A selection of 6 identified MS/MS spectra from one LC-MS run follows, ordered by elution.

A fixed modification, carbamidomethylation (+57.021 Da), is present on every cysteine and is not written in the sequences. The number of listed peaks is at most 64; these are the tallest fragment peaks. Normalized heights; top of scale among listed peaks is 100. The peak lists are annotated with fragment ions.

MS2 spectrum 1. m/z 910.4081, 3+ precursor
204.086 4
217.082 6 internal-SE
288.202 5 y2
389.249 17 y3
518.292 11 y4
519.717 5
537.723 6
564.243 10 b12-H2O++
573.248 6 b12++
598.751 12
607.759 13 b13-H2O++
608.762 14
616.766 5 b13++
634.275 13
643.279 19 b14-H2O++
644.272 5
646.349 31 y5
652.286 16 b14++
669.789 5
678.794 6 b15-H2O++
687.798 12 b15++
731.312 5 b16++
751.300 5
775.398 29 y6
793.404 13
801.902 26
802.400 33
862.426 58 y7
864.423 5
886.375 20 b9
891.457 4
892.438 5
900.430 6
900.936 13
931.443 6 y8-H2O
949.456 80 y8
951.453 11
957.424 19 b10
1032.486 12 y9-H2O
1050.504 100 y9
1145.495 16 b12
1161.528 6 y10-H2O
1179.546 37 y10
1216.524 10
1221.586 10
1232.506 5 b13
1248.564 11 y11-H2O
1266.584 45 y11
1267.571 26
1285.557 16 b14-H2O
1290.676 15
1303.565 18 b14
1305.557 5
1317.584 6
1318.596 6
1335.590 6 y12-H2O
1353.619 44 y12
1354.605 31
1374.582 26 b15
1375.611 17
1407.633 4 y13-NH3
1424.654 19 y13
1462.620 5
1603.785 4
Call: ASPSTSSHMASTSAASSETSSEQETLR with an M+2 precursor 0.99
Modified residues: none
Chemical formula: C106H175N33O49S

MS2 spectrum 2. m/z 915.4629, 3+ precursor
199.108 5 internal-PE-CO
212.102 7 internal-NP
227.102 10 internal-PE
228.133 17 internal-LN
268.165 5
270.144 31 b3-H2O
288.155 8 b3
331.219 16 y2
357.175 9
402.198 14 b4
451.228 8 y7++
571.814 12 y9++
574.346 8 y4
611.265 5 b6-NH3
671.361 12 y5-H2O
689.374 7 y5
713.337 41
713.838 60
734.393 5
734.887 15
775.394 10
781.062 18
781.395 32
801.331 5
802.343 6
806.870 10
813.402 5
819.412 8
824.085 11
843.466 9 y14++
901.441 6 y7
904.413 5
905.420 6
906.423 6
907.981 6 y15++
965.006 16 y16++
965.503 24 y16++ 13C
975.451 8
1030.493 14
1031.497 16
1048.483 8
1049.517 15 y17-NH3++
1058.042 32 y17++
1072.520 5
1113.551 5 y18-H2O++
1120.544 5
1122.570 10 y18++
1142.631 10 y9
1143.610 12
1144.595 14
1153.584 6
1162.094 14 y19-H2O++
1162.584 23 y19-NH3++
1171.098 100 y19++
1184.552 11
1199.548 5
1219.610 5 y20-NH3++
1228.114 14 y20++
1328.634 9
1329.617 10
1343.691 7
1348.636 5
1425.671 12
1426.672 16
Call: SSLNPEWNETITIDLKPDDKDRR with an M+2 precursor 0.99
Modified residues: none
Chemical formula: C117H188N34O42
Species: Nasonia vitripennis

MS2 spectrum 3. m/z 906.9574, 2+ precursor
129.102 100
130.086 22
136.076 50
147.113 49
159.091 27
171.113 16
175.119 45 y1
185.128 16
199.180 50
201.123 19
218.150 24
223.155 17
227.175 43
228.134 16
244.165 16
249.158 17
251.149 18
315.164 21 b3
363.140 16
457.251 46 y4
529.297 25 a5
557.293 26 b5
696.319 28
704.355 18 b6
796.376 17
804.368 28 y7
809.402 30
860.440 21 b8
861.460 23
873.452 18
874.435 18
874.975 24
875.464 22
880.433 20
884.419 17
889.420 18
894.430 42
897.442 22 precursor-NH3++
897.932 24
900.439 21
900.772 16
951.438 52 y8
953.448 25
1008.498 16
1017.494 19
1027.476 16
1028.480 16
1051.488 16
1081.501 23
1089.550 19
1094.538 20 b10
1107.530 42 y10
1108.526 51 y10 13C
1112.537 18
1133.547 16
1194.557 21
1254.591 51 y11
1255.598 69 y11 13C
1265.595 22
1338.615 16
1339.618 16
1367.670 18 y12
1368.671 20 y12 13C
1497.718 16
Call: KGEEIFGVFSMEPNAR with an M+2 precursor 0.90
Modified residues: none
Chemical formula: C80H123N21O25S

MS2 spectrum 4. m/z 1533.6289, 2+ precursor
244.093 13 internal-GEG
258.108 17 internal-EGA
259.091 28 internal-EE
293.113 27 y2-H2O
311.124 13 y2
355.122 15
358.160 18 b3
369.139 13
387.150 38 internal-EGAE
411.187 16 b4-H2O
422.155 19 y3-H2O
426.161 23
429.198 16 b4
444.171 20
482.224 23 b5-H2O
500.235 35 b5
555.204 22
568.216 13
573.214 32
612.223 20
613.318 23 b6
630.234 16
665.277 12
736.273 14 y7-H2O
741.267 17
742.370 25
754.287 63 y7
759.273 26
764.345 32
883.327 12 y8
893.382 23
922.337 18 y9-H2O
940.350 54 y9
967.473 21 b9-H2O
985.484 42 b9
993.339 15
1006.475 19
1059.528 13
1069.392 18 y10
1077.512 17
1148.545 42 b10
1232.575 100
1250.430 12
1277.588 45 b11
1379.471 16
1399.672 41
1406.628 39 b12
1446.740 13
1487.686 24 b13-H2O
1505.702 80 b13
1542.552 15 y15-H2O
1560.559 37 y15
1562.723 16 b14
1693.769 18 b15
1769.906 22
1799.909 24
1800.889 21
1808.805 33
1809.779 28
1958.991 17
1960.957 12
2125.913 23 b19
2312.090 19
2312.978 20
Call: EDLAALEKDYEEVGMDSTEGEGEGAEEY with an M+1 precursor 0.99
Modified residues: none
Chemical formula: C127H189N29O57S

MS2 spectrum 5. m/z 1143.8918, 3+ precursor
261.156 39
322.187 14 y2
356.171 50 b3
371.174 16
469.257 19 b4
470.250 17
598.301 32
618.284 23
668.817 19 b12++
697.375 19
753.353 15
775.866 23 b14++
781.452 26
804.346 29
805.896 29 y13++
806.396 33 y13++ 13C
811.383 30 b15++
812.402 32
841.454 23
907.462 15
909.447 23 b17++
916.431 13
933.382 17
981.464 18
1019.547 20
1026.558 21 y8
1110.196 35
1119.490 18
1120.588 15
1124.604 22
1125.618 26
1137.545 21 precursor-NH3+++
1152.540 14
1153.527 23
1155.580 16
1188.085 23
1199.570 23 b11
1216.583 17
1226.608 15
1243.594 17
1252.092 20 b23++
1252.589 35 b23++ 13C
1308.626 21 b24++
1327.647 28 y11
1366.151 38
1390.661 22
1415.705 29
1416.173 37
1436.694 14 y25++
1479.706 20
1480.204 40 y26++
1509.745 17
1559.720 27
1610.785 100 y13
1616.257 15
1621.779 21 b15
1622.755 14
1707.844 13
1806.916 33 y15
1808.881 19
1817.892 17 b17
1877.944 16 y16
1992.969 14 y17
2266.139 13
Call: FAHLSASQDEIHVDAPVPWGEDTLFTLEFR with an M+2 precursor 0.90
Modified residues: none
Chemical formula: C157H227N39O48
Species: Nasonia vitripennis

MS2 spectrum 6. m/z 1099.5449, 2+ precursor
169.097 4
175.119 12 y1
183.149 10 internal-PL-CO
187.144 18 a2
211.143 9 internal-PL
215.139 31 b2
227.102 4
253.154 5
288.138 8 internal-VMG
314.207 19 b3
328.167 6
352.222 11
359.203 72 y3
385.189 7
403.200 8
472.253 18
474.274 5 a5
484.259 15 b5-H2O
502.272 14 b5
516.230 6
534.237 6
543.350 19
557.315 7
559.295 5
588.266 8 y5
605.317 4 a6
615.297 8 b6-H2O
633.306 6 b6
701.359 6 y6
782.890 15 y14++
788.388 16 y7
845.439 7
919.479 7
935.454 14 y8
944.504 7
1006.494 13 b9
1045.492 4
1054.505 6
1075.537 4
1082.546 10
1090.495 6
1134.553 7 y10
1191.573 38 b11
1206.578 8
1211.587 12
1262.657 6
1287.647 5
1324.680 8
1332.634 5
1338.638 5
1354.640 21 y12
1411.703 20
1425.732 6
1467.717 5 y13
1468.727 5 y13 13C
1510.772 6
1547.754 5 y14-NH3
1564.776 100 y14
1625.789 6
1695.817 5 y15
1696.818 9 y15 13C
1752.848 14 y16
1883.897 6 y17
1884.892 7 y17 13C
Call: TLVMGMPLYGQAFSLNDPSR with an M+1 precursor 0.99
Modified residues: none
Chemical formula: C97H153N25O29S2
Species: Nasonia vitripennis

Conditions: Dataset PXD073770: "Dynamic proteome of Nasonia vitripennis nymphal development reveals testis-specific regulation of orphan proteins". Material from Nasonia vitripennis was analysed. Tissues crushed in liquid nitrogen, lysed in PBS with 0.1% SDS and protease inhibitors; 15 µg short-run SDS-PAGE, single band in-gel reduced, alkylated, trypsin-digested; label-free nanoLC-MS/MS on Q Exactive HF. The peptides result from digestion with trypsin. MS used: Q Exactive HF.